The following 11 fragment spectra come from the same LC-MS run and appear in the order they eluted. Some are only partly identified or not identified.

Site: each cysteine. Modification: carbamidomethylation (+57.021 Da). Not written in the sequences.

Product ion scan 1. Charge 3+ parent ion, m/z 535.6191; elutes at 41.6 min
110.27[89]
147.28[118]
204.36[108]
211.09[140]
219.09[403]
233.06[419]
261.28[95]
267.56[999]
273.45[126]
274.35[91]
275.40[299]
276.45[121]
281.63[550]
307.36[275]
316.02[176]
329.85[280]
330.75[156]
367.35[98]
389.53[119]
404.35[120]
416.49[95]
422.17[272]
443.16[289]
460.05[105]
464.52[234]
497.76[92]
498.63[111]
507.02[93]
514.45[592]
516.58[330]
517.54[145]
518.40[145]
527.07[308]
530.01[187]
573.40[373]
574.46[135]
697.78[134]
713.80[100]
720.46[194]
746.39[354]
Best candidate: LPRPPPPEM(+15.99)PESLK picked at isotope +1, 20%; alternatively LPR(+0.98)PPPPEM(+15.99)PESLK, 10%
What each peak is under the best match:
y1: 147.28
b2: 211.09
b4^2: 233.06
b5^2: 281.63
b6^2: 329.85
b3: 367.35
b8^2: 443.16
b4: 464.52
b9^2: 516.58
y5: 573.40
y5 isotope: 574.46
y12^2: 697.78
y6: 720.46
y13^2: 746.39

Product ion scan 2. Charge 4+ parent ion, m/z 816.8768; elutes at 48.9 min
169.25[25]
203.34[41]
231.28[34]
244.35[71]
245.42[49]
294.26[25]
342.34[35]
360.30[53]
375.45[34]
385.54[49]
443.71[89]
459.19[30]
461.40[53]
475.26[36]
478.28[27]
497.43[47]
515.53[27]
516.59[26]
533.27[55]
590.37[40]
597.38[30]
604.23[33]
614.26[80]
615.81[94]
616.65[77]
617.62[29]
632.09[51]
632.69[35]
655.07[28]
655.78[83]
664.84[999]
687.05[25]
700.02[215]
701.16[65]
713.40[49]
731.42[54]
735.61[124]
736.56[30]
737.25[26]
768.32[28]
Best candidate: GSETSAVVTEEDDDDEDAAPPVIAPRPDHTK picked at isotope +1, 40%
What each peak is:
b4: 375.45
b6: 533.27
y5: 597.38
b7-H2O: 614.26
y11^2: 615.81
y12^2: 664.84
y13^2: 700.02
b8: 731.42
y6-H2O or y14^2: 735.61

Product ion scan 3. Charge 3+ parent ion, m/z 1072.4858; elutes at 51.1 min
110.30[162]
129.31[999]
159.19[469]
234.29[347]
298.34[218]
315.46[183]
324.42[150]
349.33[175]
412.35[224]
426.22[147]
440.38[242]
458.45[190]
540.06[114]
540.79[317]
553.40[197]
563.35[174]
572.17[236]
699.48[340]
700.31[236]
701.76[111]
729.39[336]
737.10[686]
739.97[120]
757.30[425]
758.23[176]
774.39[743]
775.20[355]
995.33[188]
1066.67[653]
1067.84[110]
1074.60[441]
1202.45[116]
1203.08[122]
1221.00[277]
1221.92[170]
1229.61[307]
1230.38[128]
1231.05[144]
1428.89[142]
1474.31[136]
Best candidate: no reliable match

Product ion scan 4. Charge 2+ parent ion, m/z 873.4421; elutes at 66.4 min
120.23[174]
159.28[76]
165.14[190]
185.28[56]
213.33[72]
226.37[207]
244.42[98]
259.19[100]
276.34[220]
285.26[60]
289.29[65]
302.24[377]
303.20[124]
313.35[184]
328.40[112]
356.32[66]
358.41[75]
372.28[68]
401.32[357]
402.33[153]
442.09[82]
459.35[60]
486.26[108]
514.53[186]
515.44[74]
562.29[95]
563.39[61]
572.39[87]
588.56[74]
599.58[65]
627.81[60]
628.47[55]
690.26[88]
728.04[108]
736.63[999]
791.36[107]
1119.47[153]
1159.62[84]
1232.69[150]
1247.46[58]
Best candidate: WDVLIQ(+0.98)QATQCLNR, 50%; alternatively WDVLIQQ(+0.98)ATQCLNR, 45%
What each peak is under the best match:
b2-NH3: 285.26
y2: 289.29
b2: 302.24
b3: 401.32
a4: 486.26
b4: 514.53
b4 isotope: 515.44
y4: 562.29
a5: 599.58
y5: 690.26
y6: 791.36
y9: 1119.47
y10: 1232.69

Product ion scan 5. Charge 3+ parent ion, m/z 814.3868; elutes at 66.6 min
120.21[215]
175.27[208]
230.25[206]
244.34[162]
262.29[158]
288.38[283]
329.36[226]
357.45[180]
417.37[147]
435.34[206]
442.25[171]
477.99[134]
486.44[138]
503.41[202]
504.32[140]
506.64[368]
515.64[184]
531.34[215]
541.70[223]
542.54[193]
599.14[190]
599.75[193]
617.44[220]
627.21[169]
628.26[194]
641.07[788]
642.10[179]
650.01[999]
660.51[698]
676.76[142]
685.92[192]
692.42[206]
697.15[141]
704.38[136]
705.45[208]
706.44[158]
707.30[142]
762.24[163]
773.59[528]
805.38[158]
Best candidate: HNHDLSSYQDTIQQLENELR picked at isotope +1, 75%; alternatively HNHDLSSYQDTIQQ(+0.98)LENELR, 10%
What each peak is under the best match:
y1: 175.27
y2: 288.38
y3: 417.37
b8^2: 477.99
y8^2: 515.64
y4: 531.34
b5: 617.44
b11-H2O^2: 641.07
b11^2: 650.01
y5: 660.51
b6: 704.38
y6: 773.59

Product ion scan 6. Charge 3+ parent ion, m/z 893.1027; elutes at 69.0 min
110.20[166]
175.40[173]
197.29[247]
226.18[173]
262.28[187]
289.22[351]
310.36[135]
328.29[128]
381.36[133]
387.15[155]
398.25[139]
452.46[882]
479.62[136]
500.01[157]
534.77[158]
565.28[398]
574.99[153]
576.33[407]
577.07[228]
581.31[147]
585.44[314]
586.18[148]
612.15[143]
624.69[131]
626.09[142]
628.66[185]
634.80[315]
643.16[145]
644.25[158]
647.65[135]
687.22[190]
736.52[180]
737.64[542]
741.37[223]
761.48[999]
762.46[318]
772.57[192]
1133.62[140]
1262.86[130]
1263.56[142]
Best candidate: IFHDLDMLTTVQEENEPVIYNR picked at isotope +1, 75%; alternatively IFHDLDMLTTVQ(+0.98)EENEPVIYNR, 5%
What each peak is under the best match:
imm(H): 110.20
y1: 175.40
y2: 289.22
y6^2: 381.36
b3: 398.25
y3: 452.46
y4: 565.28
b11-H2O^2: 634.80
b11^2: 644.25
y12-H2O^2: 736.52
b6: 741.37
y6: 761.48
y6 isotope: 762.46
b13^2: 772.57
y9: 1133.62
y10: 1262.86

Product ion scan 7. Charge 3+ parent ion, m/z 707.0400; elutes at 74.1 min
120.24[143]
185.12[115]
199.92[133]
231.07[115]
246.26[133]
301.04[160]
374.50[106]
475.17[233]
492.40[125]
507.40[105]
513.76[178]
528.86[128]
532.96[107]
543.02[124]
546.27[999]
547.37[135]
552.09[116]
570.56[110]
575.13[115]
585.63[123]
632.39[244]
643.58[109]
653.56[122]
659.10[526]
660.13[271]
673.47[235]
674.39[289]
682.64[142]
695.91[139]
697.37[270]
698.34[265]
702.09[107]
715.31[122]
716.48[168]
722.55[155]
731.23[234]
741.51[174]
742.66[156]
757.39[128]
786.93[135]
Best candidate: EKFSPLTANLMNLLAENGR picked at isotope +1, 40%
What each peak is:
imm(F): 120.24
y4: 475.17
b4: 492.40
y5: 546.27
y5 isotope: 547.37
b14^2: 786.93

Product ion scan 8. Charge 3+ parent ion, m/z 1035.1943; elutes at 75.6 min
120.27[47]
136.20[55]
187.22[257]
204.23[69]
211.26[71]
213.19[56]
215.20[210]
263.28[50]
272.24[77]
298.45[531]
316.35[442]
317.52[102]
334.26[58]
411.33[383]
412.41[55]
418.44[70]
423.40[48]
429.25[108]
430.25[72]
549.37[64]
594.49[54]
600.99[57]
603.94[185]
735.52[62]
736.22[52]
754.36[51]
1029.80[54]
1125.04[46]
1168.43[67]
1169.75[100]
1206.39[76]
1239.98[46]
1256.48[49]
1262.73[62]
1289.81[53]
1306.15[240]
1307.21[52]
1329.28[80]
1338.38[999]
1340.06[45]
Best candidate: DVTLPLEAERPLVTDMTPSLETEM(+15.99)TLGK picked at isotope +1, 35%
What each peak is:
a2 or y2-NH3: 187.22
y2: 204.23
b2: 215.20
b3-H2O: 298.45
b3: 316.35
b4-H2O: 411.33
b4-H2O isotope: 412.41
y4: 418.44
b4: 429.25
y21^2: 1168.43

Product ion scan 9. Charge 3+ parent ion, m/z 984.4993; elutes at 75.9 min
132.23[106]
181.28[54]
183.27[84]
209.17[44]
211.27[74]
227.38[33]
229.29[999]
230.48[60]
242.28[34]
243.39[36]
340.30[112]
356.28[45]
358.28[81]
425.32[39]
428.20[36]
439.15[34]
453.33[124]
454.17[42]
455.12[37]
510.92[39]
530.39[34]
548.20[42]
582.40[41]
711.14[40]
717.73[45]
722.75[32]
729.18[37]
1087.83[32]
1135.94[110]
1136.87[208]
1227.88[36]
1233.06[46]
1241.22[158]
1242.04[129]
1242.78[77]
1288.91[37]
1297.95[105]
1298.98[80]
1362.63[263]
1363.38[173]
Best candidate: LLEYTPTARLTPLEACAHSFFDELR picked at isotope +1, 25%
What each peak is:
b2: 227.38
y5^2: 340.30
b3: 356.28
b20^2: 1136.87
b11-NH3: 1242.78
y22^2: 1297.95
y23^2: 1362.63

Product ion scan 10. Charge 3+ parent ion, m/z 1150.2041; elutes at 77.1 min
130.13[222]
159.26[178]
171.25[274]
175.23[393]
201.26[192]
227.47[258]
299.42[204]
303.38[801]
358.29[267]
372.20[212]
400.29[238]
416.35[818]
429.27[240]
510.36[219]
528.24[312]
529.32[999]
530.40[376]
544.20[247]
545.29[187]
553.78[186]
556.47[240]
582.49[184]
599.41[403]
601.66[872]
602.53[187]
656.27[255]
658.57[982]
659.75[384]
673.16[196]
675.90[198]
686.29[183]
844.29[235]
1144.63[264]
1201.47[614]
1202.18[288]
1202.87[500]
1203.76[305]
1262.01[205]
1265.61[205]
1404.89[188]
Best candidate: VAQTQAGEAAGGWTGQESLSDSDPEMWELLQR picked at isotope +1, 85%
Mods: none
Formula: C146H223N41O54S
Matched intensity: 65%
Stretches of unproven order: V1-A2, E8-D23, P24-M26
What each peak is:
imm(W): 159.26
b2: 171.25
y1: 175.23
b3: 299.42
y2: 303.38
a4: 372.20
b4: 400.29
y3: 416.35
b5-H2O: 510.36
b5: 528.24
y4: 529.32
y4 isotope: 530.40
b6-NH3: 582.49
b6: 599.41
y9^2: 601.66
b7: 656.27
y5: 658.57
y5 isotope: 659.75
y6: 844.29
y9: 1201.47

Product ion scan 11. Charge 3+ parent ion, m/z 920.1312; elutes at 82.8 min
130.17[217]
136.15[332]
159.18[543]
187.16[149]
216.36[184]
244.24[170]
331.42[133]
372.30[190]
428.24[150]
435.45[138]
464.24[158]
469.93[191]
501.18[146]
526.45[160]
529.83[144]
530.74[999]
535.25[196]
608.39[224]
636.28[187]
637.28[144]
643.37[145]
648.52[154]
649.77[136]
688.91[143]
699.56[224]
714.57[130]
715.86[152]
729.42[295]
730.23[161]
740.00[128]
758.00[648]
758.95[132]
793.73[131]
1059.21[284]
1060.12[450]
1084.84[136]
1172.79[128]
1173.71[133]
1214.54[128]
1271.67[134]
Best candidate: APSAGTDGPLALYGWGALPAEN(+0.98)ISLCR, 35%; alternatively APSAGTDGPLALYGWGALPAENISLCR picked at isotope +1, 20%
What each peak is under the best match:
imm(Y): 136.15
imm(W): 159.18
b11^2: 469.93
b12^2: 526.45
y9^2: 530.74
y4: 535.25
b14^2: 636.28
y5: 648.52
b15^2: 729.42
b16^2: 758.00
b17^2: 793.73
y9: 1060.12
y10: 1173.71
b13: 1214.54
b14: 1271.67

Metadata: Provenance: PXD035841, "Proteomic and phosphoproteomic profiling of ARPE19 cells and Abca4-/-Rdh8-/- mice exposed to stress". Species in the dataset: Homo sapiens and Mus musculus. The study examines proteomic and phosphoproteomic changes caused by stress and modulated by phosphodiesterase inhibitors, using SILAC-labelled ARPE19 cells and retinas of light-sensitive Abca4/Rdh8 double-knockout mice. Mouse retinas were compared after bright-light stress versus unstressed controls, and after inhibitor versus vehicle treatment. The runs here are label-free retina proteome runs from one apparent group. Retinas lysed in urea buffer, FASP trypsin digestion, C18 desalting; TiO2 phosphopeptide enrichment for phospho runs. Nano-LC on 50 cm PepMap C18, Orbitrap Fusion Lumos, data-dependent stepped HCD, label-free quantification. Conditions of this sample: genotype: Abca4-/-Rdh8-/- double knockout; material: retina. The digesting enzyme was trypsin. Data were collected with HCD fragmentation on Orbitrap Fusion Lumos. MS2 resolution: low (0.5 m/z tolerance).